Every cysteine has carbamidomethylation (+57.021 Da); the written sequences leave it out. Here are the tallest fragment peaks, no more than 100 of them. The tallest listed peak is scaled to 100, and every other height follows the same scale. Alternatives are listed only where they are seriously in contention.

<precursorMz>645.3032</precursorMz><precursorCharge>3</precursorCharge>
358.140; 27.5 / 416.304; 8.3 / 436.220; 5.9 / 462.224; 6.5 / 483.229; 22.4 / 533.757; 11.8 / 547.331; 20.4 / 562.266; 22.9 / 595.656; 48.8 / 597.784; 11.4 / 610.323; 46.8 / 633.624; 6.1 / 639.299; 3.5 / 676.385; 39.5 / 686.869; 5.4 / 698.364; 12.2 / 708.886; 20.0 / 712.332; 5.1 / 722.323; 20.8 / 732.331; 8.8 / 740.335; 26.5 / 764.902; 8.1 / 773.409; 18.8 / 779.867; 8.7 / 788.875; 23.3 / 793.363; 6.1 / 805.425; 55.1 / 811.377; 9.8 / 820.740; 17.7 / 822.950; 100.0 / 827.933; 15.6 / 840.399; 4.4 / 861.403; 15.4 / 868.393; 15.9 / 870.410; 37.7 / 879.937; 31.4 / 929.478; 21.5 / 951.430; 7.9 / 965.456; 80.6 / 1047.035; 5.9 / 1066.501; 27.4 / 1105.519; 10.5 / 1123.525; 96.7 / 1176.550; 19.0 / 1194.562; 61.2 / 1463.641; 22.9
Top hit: GHYLN[Ammonia-loss]ATAGTCEEMIKR
Est. probability: 0.35
Other candidates: GHYLN[Ammonia-loss]ATAGTCEEMLKR (0.35)
Assigned peaks (top candidate):
416.30: y3
483.23: y7^2
533.76: y8^2
547.33: y4
562.27: y9^2
597.78: y10^2
639.30: b6
676.39: y5
722.32: b7-H2O
732.33: y13^2
740.34: b7
779.87: y14-H2O^2
788.88: y14^2
793.36: b8-H2O
805.43: y6
811.38: b8
840.40: a9
861.40: y15-H2O^2
868.39: b9
870.41: y15^2
951.43: b10-H2O
965.46: y7
1066.50: y8
1105.52: y9-H2O
1123.53: y9
1176.55: y10-H2O
1194.56: y10
1463.64: y13

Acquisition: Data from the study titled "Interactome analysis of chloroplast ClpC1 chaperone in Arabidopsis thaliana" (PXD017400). The biological material was derived from Arabidopsis thaliana. Sample details: material: rosette leaf, StrepTactin affinity eluate. Protein cleavage by trypsin. Recorded on Q Exactive.